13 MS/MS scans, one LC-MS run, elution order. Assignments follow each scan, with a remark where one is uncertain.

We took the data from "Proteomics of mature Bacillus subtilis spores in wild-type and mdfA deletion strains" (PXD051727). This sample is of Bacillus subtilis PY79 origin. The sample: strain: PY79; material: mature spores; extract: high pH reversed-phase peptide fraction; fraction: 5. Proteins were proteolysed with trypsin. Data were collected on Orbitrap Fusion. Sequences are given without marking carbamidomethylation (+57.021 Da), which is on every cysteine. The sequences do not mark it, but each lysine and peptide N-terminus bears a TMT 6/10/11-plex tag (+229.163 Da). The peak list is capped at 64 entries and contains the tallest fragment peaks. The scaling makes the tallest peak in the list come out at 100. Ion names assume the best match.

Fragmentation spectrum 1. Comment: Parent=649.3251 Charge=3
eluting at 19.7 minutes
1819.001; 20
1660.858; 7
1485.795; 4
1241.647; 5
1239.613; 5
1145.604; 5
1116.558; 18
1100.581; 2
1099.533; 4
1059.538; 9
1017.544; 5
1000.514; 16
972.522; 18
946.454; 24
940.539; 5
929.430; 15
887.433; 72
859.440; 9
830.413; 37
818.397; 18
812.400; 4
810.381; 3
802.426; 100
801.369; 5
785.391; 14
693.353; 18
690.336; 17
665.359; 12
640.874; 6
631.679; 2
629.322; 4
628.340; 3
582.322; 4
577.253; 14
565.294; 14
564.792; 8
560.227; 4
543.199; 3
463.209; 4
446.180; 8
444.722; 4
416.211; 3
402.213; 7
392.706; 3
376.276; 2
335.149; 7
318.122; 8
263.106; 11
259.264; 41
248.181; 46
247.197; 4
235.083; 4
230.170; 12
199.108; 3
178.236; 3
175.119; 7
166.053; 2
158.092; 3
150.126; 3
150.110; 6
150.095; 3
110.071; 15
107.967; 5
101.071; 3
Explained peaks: {"Q immonium": 101.071, "H immonium": 110.071, "y1-NH3": 158.092, "y1": 175.119, "tag ion": 230.170, "y2-NH3": 318.122, "y2": 335.149, "y3-NH3": 446.180, "y3": 463.209, "y4-NH3": 560.227, "b8²⁺": 564.792, "b3-NH3": 565.294, "y4": 577.253, "b3": 582.322, "a4": 665.359, "y5": 690.336, "b4": 693.353, "y6-NH3": 801.369, "b5-H2O": 812.400, "y6": 818.397, "b5": 830.413, "a6": 859.440, "b6": 887.433, "y7-NH3": 929.430, "y7": 946.454, "a7": 972.522, "b7": 1000.514, "y8": 1059.538, "y9-NH3": 1099.533, "y9": 1116.558, "b9-NH3": 1239.613}
Matches: {"HNTQ[Ammonia-loss]HGLQQLNQCR": "35%", "HN[Ammonia-loss]TQHGLQQLNQCR": "35%"}
Positional isomers that this scan does not fully resolve.
Neutral mass: 1944.953 Da

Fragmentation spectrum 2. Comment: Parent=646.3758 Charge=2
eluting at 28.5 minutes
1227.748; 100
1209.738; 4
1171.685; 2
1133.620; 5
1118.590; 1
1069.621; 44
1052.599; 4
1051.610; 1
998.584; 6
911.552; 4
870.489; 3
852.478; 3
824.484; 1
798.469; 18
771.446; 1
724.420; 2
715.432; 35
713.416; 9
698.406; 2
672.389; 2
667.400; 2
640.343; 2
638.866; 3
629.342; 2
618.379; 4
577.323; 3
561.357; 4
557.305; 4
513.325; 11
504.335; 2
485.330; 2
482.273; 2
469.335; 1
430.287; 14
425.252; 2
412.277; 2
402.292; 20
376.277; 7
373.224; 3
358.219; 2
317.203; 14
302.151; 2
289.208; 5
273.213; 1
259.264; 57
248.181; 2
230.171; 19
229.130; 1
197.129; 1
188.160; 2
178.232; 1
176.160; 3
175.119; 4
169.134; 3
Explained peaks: {"tag ion": 230.171, "a1": 289.208, "b1": 317.203, "y5²⁺": 358.219, "y1": 376.277, "a2": 402.292, "b2-H2O": 412.277, "b2": 430.287, "y2": 504.335, "b3-CH4SO": 513.325, "y3": 561.357, "b3": 577.323, "y4": 618.379, "b5-CH4SO": 667.400, "y5-NH3": 698.406, "y5": 715.432, "b6-CH4SO": 724.420, "y6-CH4SO": 798.469, "b7-CH4SO": 852.478, "y7-CH4SO": 911.552}
Matches: {"SIM[Oxidation]PGGQK": "99%"}
Protein match: 6-phosphogluconate dehydrogenase, NADP(+)-dependent, decarboxylating (gndA, P80859)
Neutral mass: 1290.737 Da
Peptide ends: one end was not made by the enzyme

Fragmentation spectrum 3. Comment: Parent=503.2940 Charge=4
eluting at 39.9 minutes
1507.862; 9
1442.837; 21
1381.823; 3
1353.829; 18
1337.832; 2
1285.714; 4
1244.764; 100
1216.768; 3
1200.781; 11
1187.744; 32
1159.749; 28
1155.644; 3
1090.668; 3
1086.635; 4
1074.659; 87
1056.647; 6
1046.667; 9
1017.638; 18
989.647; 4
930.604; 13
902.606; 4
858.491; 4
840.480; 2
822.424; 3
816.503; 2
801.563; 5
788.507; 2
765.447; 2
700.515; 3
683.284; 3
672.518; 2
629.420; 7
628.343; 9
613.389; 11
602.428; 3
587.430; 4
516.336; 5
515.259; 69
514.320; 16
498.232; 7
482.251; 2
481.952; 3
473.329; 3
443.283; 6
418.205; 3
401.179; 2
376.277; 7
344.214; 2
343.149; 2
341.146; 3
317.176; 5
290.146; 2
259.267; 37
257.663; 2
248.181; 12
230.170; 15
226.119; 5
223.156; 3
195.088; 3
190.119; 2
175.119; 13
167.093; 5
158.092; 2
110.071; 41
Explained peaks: {"H immonium": 110.071, "y1-NH3": 158.092, "int(GH-CO)": 167.093, "y1": 175.119, "int(GH)": 195.088, "int(PQ)": 226.119, "tag ion": 230.170, "y2": 290.146, "int(PQD)": 341.146, "y3-NH3": 401.179, "y3": 418.205, "y4-NH3": 498.232, "y4": 515.259, "b1": 587.430, "y5": 628.343, "a2": 672.518, "b2": 700.515, "b3": 801.563, "y7": 822.424, "a4": 902.606, "b4": 930.604, "a5": 989.647, "b5": 1017.638, "a6": 1046.667, "b6-H2O": 1056.647, "b6": 1074.659, "a7": 1159.749, "b7": 1187.744, "a8": 1216.768, "b8": 1244.764, "a9": 1353.829, "b9": 1381.823}
Matches: {"KITESGIGHIPQDR with an M+1 precursor": "99%"}
Protein match: Guanosine import ATP-binding protein NupO (nupO, O05253)
Neutral mass: 2009.147 Da (M+1 peak)

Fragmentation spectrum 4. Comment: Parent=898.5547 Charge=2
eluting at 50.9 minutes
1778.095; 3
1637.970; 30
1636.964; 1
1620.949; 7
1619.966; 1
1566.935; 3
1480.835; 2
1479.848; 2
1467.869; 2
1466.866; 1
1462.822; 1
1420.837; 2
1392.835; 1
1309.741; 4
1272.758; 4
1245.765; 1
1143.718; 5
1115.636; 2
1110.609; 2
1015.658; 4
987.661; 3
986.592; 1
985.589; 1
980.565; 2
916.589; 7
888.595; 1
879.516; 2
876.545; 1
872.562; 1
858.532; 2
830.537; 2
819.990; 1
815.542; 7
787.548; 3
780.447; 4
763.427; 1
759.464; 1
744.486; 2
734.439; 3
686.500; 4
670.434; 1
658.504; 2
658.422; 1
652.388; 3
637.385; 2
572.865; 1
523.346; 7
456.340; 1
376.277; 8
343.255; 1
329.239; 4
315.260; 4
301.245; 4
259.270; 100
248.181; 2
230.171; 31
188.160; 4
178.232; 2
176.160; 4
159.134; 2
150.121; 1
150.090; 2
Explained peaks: {"tag ion": 230.171, "a1": 301.245, "b1": 329.239, "y1": 376.277, "y2": 523.346, "y3": 652.388, "a2": 658.504, "b2": 686.500, "y4-NH3": 763.427, "y4": 780.447, "a3": 787.548, "b3": 815.542, "y5": 879.516, "a4": 888.595, "b4": 916.589, "y6": 980.565, "a5": 987.661, "b5": 1015.658, "b6": 1143.718, "b7": 1272.758, "y8": 1466.866, "y8 13C": 1467.869}
Matches: {"VKETVQEFK with an M+1 precursor": "99%"}
Protein match: NADPH dehydrogenase (namA, P54550)
Neutral mass: 1795.095 Da (M+1 peak)

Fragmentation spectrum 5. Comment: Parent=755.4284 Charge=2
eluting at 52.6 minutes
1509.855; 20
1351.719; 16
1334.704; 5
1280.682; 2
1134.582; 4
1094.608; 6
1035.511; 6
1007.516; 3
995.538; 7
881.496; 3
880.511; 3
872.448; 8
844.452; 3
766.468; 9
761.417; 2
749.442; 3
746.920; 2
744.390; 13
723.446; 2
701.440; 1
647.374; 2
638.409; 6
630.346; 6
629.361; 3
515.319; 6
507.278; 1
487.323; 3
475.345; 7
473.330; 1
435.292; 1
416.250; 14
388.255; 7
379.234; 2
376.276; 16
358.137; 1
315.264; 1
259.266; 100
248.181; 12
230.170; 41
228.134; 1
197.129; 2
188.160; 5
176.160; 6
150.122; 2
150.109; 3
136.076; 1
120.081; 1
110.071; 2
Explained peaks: {"Y immonium": 136.076, "tag ion": 230.170, "int(NN[Deamidated]Q)": 358.137, "y1": 376.276, "a1": 388.255, "b1": 416.250, "y2": 475.345, "a2": 487.323, "b2": 515.319, "b3": 629.361, "y3": 638.409, "b4": 744.390, "p-NH3²⁺": 746.920, "y4-NH3": 749.442, "y4": 766.468, "a5": 844.452, "b5": 872.448, "y5": 881.496, "y6": 995.538, "a6": 1007.516, "b6": 1035.511, "y7": 1094.608, "b7": 1134.582, "p": 1509.855}
Matches: {"WVNN[Deamidated]QYVK": "65%", "WVN[Deamidated]NQYVK": "30%"}
Positional isomers that this scan does not fully resolve.
Protein match: Glutamate--tRNA ligase (gltX, P22250)
Neutral mass: 1508.842 Da

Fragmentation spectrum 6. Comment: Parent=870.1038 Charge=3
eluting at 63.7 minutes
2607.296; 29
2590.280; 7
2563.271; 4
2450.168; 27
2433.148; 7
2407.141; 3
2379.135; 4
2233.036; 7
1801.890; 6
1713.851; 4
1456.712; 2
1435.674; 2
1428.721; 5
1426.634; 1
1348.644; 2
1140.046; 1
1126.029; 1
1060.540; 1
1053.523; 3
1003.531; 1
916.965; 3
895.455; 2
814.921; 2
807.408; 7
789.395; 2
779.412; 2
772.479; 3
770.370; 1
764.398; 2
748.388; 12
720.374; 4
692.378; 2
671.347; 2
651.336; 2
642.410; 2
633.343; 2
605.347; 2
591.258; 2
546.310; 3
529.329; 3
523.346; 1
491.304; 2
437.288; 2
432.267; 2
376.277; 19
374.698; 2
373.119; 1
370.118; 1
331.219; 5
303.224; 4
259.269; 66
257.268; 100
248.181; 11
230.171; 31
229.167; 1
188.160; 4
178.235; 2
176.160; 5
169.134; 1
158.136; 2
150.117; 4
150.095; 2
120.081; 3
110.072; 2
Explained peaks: -
Matches: unidentified
Neutral mass: 2607.290 Da

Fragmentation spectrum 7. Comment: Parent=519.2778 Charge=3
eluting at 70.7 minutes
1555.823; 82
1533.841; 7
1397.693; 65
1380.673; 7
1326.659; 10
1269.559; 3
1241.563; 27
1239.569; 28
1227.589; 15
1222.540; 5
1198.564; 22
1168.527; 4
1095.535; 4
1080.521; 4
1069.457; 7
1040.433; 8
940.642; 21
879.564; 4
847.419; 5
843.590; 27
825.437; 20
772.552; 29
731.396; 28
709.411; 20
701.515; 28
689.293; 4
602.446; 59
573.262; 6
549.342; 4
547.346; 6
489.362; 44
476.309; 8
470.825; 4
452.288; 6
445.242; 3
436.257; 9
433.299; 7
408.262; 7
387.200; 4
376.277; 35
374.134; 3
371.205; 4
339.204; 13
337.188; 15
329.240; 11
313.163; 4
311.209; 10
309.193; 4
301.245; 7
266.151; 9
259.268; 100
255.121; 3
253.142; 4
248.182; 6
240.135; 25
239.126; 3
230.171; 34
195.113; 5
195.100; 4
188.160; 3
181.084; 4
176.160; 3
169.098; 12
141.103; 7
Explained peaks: {"tag ion": 230.171, "a1": 301.245, "b1": 329.240, "y1": 376.277, "y2": 433.299, "b2": 476.309, "b3": 547.346, "y4": 709.411, "b5": 847.419, "y7": 1080.521, "y8": 1227.589, "p": 1555.823}
Matches: {"VFAYDFEGK and a sodium ion in place of a proton (+21.982 Da), position not fixed by the fragments": "40%"}
Neutral mass: 1554.812 Da

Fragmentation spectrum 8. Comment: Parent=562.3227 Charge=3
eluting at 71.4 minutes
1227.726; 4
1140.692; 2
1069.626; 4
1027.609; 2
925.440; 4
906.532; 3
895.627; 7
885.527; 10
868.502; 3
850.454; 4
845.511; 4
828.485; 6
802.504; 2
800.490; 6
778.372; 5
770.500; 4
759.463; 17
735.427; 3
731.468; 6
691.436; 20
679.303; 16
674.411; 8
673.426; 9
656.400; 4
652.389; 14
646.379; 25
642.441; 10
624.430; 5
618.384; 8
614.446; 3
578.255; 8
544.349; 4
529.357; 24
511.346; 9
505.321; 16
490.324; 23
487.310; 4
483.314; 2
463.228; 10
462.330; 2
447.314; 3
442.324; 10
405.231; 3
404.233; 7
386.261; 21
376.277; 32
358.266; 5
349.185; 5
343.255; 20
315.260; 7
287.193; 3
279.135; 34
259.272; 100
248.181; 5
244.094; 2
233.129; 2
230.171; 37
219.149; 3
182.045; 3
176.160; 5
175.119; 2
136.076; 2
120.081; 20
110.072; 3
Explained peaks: {"F immonium": 120.081, "tag ion": 230.171, "a1": 315.260, "b1": 343.255, "y1-H2O": 358.266, "y1": 376.277, "b2": 442.324, "y2-H2O": 487.310, "y2": 505.321, "b3-H2O": 511.346, "b3": 529.357, "a4": 614.446, "b4-H2O": 624.430, "b4": 642.441, "y3": 652.389, "y4-CH4SO": 735.427, "b5": 770.500, "y5-CH4SO": 850.454, "b6-NH3": 868.502, "b6": 885.527}
Matches: {"LVSLQDM[Oxidation]FEK with an M+1 precursor": "99%"}
Protein match: Dimodular nonribosomal peptide synthase (dhbF, P45745)
Neutral mass: 1683.946 Da (M+1 peak)

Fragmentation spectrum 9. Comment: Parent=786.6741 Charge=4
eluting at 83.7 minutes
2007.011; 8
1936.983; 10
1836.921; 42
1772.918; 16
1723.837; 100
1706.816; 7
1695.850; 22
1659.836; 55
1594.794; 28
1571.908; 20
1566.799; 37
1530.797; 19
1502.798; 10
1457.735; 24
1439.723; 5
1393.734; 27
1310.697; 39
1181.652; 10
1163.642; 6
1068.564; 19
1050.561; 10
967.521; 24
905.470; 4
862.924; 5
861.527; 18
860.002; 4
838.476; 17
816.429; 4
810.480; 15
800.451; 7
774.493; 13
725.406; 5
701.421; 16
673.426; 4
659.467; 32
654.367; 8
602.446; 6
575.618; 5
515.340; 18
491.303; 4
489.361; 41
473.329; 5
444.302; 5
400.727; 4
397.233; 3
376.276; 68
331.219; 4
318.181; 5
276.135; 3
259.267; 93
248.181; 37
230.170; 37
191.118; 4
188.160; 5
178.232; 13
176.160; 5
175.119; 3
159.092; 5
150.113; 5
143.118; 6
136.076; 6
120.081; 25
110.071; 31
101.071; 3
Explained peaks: {"Q immonium": 101.071, "H immonium": 110.071, "F immonium": 120.081, "W immonium": 159.092, "tag ion": 230.170, "int(FQ)": 276.135, "int(VAF)": 318.181, "b1": 331.219, "y1": 376.276, "b2": 444.302, "y2": 489.361, "b3": 515.340, "y3": 602.446, "y4": 659.467, "a4": 673.426, "b4": 701.421, "y5": 774.493, "a5": 810.480, "b5": 838.476, "y6": 861.527, "b6": 967.521, "b7-H2O": 1050.561, "b7": 1068.564, "b8-H2O": 1163.642, "b8": 1181.652, "b9": 1310.697, "b10-CH4SO": 1393.734, "b10-H2O": 1439.723, "b10": 1457.735, "b11-CH4SO": 1530.797, "a11": 1566.799, "b11": 1594.794, "b12-CH4SO": 1659.836, "a12": 1695.850, "b12": 1723.837, "b13-CH4SO": 1772.918, "b13": 1836.921, "b15": 2007.011}
Matches: {"TLAWHETLEM[Oxidation]HELVAFQSN[Deamidated]GLIK with an M+1 precursor": "90%"}
Protein match: Spore coat protein F (cotF, P23261)
Neutral mass: 3142.667 Da (M+1 peak)

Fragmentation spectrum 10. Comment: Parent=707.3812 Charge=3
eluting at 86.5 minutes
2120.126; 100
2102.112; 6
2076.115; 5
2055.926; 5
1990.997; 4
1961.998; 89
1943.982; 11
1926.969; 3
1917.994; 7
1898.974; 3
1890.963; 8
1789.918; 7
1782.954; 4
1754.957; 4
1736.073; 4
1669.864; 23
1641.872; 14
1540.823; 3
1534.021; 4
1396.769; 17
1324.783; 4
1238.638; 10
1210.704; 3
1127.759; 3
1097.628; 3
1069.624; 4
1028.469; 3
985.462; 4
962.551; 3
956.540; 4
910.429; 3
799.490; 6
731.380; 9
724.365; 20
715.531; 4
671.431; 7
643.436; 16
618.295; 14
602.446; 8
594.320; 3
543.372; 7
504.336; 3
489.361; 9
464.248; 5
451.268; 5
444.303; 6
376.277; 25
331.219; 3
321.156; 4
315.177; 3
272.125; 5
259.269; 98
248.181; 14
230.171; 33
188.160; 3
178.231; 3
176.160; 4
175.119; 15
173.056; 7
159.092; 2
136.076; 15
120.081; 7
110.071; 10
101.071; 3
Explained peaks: -
Matches: unknown
Neutral mass: 2119.122 Da

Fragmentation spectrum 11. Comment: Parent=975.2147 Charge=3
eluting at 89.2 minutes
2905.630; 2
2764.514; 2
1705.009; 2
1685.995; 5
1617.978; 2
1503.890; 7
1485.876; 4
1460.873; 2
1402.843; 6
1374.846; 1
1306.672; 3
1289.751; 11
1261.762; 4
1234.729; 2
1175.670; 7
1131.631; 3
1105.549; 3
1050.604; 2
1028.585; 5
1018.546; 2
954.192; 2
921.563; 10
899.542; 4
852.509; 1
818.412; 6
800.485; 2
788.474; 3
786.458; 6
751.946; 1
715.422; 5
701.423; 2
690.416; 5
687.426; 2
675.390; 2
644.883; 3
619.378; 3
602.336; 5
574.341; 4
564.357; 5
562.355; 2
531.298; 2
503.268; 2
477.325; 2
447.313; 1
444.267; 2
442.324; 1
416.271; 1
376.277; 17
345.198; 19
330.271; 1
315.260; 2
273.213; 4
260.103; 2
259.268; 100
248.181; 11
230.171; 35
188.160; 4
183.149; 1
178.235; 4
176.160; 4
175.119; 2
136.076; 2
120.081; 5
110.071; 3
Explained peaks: {"tag ion": 230.171, "b1": 345.198, "y1": 376.277, "a2": 416.271, "b2": 444.267, "b3": 531.298, "y2": 562.355, "y3": 619.378, "b8²⁺": 644.883, "y4": 690.416, "b9²⁺": 701.423, "b10²⁺": 751.946, "b6": 818.412, "b13-H2O²⁺": 899.542, "y8": 1105.549, "b7": 1175.670}
Matches: {"DVSTADKLITLSIGENDAGWK with an M+3 precursor": "98%"}
Protein match: Uncharacterized acyl--CoA ligase YtcI (ytcI, C0SPB0)
Neutral mass: 2922.622 Da (M+3 peak)

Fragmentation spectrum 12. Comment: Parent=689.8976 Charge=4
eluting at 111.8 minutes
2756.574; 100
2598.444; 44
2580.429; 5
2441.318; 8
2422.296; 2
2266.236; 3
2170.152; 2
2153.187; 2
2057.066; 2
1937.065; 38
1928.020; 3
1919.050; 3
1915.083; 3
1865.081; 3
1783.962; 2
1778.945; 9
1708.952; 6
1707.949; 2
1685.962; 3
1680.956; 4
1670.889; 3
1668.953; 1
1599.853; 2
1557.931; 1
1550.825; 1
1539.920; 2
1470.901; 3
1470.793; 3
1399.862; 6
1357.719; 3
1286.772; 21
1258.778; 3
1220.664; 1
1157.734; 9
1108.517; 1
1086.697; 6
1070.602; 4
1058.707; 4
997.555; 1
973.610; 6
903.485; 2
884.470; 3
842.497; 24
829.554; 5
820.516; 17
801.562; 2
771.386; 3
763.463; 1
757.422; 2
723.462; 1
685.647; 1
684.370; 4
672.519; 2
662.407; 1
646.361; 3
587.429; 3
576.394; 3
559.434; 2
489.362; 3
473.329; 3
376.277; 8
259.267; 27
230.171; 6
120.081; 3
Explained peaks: {"F immonium": 120.081, "tag ion": 230.171, "y1": 376.277, "y2": 489.362, "a1": 559.434, "y3": 576.394, "b1": 587.429, "a2": 672.519, "p-NH3⁴⁺": 685.647, "y4": 723.462, "a3": 801.562, "y5": 820.516, "b3": 829.554, "b5": 973.610, "a6": 1058.707, "b6": 1086.697, "b7": 1157.734, "a8": 1258.778, "b8": 1286.772, "y10": 1357.719, "b9": 1399.862, "y11": 1470.793, "b10": 1470.901, "b11-H2O": 1539.920, "b11": 1557.931, "y12": 1599.853, "y13": 1670.889, "a12": 1680.956, "b12": 1708.952, "y14": 1783.962, "b14-H2O": 1919.050, "y16": 1928.020, "b14": 1937.065, "y17": 2057.066, "y18": 2170.152, "p": 2756.574}
Matches: {"KLEGSLAEIASEIDPFSIK plus a sodium ion in place of a proton (+21.982 Da), site not determined": "90%"}
Protein match: RNA 2',3'-cyclic phosphodiesterase (ytlP, O34570)
Neutral mass: 2755.561 Da

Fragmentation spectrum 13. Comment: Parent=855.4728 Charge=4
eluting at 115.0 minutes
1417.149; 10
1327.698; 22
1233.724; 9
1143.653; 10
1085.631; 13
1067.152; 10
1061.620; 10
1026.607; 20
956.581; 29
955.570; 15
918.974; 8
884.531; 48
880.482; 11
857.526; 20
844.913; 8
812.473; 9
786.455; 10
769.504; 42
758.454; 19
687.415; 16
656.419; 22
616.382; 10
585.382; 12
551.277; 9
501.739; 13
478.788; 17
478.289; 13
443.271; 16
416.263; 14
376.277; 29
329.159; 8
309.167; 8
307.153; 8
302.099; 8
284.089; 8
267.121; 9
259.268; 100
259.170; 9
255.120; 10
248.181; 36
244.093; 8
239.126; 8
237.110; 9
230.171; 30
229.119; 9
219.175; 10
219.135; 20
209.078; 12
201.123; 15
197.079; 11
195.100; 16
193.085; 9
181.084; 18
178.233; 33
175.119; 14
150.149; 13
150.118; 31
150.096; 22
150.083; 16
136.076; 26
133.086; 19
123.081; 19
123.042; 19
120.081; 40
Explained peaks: {"F immonium": 120.081, "y1": 175.119, "tag ion": 230.171, "int(GAD)": 244.093, "int(EGD-H2O)": 284.089, "int(EGD)": 302.099, "y4": 416.263, "b3": 585.382, "y6": 616.382, "b4": 656.419, "y7": 687.415, "y8": 758.454, "b5": 769.504, "y9": 857.526, "b6": 884.531, "b7": 955.570, "b7 13C": 956.581, "b8": 1026.607, "y11": 1085.631, "b11": 1327.698}
Matches: {"LIEALDAAEGDLLLFGADQFEVVAASLGALR with an M+2 precursor": "98%"}
Protein match: Aspartate--tRNA(Asp/Asn) ligase (aspS, O32038)
Neutral mass: 3417.862 Da (M+2 peak)